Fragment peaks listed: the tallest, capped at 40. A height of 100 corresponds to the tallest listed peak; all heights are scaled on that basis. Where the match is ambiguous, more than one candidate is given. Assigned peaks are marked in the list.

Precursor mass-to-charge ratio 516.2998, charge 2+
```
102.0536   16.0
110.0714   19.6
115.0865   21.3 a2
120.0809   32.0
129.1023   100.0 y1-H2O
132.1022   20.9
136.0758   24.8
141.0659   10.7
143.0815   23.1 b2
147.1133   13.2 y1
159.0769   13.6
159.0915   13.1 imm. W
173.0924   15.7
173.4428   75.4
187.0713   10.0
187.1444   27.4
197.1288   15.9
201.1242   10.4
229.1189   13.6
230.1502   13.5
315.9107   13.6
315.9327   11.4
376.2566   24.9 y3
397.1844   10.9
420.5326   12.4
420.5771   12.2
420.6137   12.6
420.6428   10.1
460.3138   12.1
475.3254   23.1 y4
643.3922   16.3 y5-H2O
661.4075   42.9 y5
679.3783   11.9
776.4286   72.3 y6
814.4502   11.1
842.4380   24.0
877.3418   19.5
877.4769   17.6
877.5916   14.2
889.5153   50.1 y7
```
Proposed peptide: AALDWVTKK
Estimated confidence: firm
Theoretical neutral mass: 1030.5811 Da | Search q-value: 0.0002 | Protein match: WD repeat-containing protein 46 (WDR46, O15213) | Position in protein: 220-228 | Protein's organism: Homo sapiens | Order not fixed by the main ion series: T7-K8

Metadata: Sample from Homo sapiens. Data were acquired on peptides that had not been treated with a protease. The data come from Orbitrap Fusion.